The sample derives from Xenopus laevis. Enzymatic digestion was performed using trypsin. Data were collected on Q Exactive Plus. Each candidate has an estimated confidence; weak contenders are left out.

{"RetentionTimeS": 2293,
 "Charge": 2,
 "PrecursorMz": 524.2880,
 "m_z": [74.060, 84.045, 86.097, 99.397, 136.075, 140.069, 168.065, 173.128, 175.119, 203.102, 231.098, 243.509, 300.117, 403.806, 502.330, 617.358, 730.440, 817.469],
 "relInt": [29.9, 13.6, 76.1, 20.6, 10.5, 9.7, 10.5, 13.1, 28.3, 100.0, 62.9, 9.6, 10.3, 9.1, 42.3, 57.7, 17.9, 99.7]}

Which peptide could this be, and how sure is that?
TESIDLLTR
Assignment confidence: confident, 99%
Runners-up: -

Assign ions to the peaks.
a2 203.102, y7 817.469, imm L/I 86.097, b2 231.098, y5 617.358, y4 502.330, a1 74.060, y1 175.119, y6 730.440, imm E-H2O 84.045, b3-H2O 300.117

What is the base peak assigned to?
Peak at m/z 203.102, assigned a2: the first 2 residues (TE), charge 1+, minus CO.

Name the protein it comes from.
Kinesin-like protein KIF15-A (kif15-a, Q91785), residues 1011 to 1019; it is shared, with other genes numbering 3.

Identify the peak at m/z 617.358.
What appears at m/z 617.358 is y5, namely the last 5 residues (DLLTR), charge 1+.

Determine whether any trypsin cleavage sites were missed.
It has none.